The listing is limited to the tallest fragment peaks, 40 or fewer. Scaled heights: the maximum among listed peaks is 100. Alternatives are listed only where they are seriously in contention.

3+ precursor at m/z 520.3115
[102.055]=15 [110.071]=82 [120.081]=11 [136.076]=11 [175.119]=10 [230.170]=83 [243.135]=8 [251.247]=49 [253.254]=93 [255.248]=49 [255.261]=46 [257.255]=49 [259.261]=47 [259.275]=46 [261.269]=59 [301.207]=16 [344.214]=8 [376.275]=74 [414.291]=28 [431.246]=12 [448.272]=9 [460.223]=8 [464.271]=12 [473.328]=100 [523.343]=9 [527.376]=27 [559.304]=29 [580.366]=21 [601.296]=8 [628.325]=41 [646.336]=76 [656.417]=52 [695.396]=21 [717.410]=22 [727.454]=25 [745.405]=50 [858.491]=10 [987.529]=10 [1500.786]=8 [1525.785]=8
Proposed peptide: [TMT6plex]-NSQSVIEVPK[TMT6plex]
Confidence: 0.99
PTMs: a TMT 6/10/11-plex tag on the N-terminus and a TMT 6/10/11-plex tag on K10
Elemental formula: C63[13C]8H121N15[15N]2O21
Calculated mass: 1557.9132 Da
Mass error: -0.3 ppm
Explained intensity: 40%
Bonds covered: 9 of 9
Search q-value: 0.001
Protein: ZP domain-containing protein (MGAL_10B052630, A0A8B6FDI6)
Residues: 311-320
Protein's organism: Mytilus galloprovincialis
Order not fixed by the main ion series: none
Explained peaks:
376.275 y1 +K[TMT6plex]
473.328 y2 +P
344.214 b1 +[TMT6plex]-N
431.246 b2 +S
559.304 b3 +Q
646.336 b4 +S
745.405 b5 +V
858.491 b6 +I
987.529 b7 +E
628.325 b4-H2O
717.410 a5
102.055 imm E
230.170 tag ion

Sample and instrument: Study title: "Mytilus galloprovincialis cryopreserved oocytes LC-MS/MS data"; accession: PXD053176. The sample material stems from Mytilus galloprovincialis. Sample details: material: oocytes; multiplexed conditions: seawater control, DMSO 1.5 M, ethylene glycol 1.5 M, each cryoprotectant with flash freezing or monitored slow freezing; fraction: 4. Proteins were digested with trypsin. Recorded on LTQ Orbitrap Elite.